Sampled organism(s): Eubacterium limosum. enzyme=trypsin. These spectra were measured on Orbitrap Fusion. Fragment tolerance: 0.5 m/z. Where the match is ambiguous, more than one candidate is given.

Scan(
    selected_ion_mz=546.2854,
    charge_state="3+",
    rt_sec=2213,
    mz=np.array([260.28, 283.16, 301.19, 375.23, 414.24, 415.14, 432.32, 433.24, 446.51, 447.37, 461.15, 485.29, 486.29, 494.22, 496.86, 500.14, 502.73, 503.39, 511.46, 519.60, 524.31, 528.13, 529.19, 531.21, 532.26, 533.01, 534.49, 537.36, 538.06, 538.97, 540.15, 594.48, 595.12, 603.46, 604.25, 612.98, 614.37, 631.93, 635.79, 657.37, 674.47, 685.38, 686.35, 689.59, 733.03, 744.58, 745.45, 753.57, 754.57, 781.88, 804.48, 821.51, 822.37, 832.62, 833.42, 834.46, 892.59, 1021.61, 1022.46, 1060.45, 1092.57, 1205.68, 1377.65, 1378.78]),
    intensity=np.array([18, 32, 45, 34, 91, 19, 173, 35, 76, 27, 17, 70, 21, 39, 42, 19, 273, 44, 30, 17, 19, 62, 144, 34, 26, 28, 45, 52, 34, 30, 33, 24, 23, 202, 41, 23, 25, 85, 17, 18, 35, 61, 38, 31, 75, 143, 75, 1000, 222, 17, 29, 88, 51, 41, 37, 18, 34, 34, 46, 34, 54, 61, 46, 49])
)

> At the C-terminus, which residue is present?
The residue is leucine or isoleucine (L/I).

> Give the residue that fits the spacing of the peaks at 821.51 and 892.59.
The gap equals 71.08 and corresponds to alanine (A), which has a residue mass of 71.04.

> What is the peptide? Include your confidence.
  TATTADLFAEALGDKL, high

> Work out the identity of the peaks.
y2 = 260.28, y4-H2O = 414.24, y4-H2O iso1 = 415.14, y4 = 432.32, y4 iso1 = 433.24, b10 2+ = 511.46, b12-H2O 2+ = 594.48, b12 2+ = 603.46, y12 2+ or b13 2+ = 631.93, b7 = 674.47, b14 2+ = 689.59, y14 2+ = 733.03, b15-H2O 2+ = 744.58, b15 2+ = 753.57, b8 = 821.51, b8 iso1 = 822.37, b9 = 892.59, b10 = 1021.61, b11 = 1092.57, b12 = 1205.68, b14 = 1377.65, b14 iso1 = 1378.78

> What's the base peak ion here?
Peak at m/z 753.57, assigned b15 2+: the first 15 residues (TATTADLFAEALGDK), charge 2+.

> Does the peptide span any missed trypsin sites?
Yes; the enzyme missed 1, after K15.

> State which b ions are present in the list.
b7, b8, b9, b10, b11, b12, b14 and b15.

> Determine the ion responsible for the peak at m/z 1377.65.
Peak at m/z 1377.65, assigned b14: the first 14 residues (TATTADLFAEALGD), charge 1+.